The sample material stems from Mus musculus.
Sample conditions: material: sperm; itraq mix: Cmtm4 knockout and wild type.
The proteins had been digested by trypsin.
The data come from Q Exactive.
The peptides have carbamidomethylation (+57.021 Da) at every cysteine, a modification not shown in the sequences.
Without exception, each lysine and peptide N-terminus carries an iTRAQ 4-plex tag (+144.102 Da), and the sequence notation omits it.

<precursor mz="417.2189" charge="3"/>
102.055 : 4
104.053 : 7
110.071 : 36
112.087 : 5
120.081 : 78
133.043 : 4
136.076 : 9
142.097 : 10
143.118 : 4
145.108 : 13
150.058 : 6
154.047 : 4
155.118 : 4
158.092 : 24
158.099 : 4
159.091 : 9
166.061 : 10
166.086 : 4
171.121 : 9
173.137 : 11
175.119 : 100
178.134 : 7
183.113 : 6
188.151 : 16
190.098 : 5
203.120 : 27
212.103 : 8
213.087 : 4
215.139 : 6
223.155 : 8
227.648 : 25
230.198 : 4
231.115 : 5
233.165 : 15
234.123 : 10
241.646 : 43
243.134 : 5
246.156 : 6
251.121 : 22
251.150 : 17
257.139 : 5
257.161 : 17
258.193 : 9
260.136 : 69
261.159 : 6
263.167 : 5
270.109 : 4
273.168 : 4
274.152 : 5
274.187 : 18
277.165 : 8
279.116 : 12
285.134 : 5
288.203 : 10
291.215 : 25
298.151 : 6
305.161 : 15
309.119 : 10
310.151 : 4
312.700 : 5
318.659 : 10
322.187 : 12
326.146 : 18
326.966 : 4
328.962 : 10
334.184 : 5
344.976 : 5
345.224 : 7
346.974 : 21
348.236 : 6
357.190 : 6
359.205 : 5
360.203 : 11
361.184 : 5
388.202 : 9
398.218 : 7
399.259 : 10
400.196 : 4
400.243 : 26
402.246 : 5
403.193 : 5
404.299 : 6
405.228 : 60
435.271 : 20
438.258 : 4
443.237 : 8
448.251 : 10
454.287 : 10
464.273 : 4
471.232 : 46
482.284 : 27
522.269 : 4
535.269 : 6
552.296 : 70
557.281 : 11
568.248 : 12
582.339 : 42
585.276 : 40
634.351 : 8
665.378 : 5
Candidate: DPNNLFMVR
Estimated probability: 99%
Modifications: only the fixed ones
Monoisotopic mass: 1248.6407 Da
Mass error: -4.6 ppm
Intensity explained: 51%
Bonds covered: 8 of 8
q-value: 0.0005
Protein: 26S proteasome non-ATPase regulatory subunit 2 (Psmd2, Q8VDM4)
Position in protein: 755-763
Neutral mass: 1248.635 Da
Marked peaks:
* 104.053 = imm M
* 112.087 = imm R-NH3
* 120.081 = imm F
* 145.108 = tag ion
* 158.092 = y1-NH3
* 175.119 = y1
* 203.120 = y3(2+)
* 212.103 = PN internal
* 231.115 = MV internal
* 233.165 = LF-CO internal
* 251.121 = FM-CO internal
* 257.161 = y2-NH3
* 260.136 = b1
* 261.159 = LF internal
* 274.187 = y2
* 279.116 = FM internal
* 326.146 = PNN internal
* 357.190 = b2
* 388.202 = y3-NH3
* 405.228 = y3
* 443.237 = a3
* 471.232 = b3
* 535.269 = y4-NH3
* 552.296 = y4
* 557.281 = a4
* 568.248 = b4-NH3
* 585.276 = b4
* 665.378 = y5